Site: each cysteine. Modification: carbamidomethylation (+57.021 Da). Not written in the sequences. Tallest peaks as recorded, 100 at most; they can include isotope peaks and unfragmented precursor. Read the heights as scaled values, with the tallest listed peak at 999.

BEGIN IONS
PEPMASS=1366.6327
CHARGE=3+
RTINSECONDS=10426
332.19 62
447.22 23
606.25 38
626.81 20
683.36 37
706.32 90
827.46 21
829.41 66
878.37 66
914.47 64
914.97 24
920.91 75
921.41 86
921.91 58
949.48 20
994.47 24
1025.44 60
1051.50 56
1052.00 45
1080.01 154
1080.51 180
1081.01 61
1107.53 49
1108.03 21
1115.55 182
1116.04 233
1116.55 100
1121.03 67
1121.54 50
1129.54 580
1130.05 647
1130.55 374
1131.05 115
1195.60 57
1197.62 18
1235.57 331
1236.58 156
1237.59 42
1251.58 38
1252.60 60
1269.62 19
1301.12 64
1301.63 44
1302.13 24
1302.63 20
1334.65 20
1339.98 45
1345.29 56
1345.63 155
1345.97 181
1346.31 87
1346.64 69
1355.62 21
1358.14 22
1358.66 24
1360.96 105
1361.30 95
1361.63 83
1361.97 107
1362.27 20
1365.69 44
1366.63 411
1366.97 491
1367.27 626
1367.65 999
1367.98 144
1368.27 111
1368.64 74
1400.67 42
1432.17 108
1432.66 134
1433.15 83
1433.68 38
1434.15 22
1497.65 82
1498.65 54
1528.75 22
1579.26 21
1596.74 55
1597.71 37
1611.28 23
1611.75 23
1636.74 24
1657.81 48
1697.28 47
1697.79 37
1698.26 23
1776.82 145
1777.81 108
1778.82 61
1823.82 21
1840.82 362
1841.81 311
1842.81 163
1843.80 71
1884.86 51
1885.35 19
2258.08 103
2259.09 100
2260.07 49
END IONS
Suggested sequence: TRAFITHSGSHGIYEGICNGVPM[Oxidation]VMMPLFGDQMDNAK, 99%
Mods: oxidation on M23 | Elemental formula: C176H273N49O54S5 | Theoretical neutral mass: 4096.8726 Da | Error: +0.9 ppm | Observed mass: 4096.876 Da
What each peak is: 1130.05 (b21++ iso1), 1129.54 (b21++), 1366.97 (precursor+++ iso1), 1366.63 (precursor+++), 1130.55 (b21++ iso2), 1840.82 (y16), 1235.57 (y11), 1841.81 (y16 iso1), 1345.97 (precursor-CH4SO+++ iso2), 1080.51 (b20++ iso1), 1842.81 (y16 iso2), 1236.58 (y11 iso1), 1345.63 (precursor-CH4SO+++ iso1), 1080.01 (b20++), 1776.82 (y16-CH4SO), 1131.05 (b21++ iso3), 1777.81 (y16-CH4SO iso1), 1432.17 (b26++), 1361.97 (precursor-NH3+++ iso3), 1360.96 (precursor-NH3+++), 2258.08 (b21), 2259.09 (b21 iso1), 1361.30 (precursor-NH3+++ iso1), 706.32 (y6), 1346.31 (precursor-CH4SO+++ iso3), 1361.63 (precursor-NH3+++ iso2), 1497.65 (y13), 920.91 (y16++), 1843.80 (y16 iso3), 1121.03 (b21-NH3++), 878.37 (y8), 829.41 (b15++), 1301.12 (b24++), 914.47 (b8), 332.19 (y3), 1081.01 (b20++ iso2), 1778.82 (y16-CH4SO iso2), 1025.44 (y9), 1252.60 (b12), 1195.60 (b11), 1051.50 (b19++), 1345.29 (precursor-CH4SO+++), 1596.74 (y14), 1498.65 (y13 iso1), 1121.54 (b21-NH3++ iso1), 1657.81 (b15), 1052.00 (b19++ iso1), 1301.63 (b24++ iso1), 1237.59 (y11 iso2), 1251.58 (b23++), 606.25 (internal PM[Oxidation]VMM), 683.36 (b13++), 994.47 (b18++), 1302.13 (b24++ iso2), 447.22 (y4), 1358.14 (b25-NH3++), 1528.75 (b14), 827.46 (b7), 1823.82 (y16-NH3), 626.81 (b12++), 1302.63 (b24++ iso3)

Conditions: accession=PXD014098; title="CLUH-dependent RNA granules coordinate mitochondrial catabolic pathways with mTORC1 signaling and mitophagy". Origin (species): Mus musculus. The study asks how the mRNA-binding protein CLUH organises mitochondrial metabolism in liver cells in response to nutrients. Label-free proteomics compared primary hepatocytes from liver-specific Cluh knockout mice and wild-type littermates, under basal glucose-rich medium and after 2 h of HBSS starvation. Sample conditions: material: primary hepatocytes; genotype: liver-specific Cluh knockout. The sample was digested using trypsin. The fragmentation method was HCD, and the measurements were made on Q Exactive.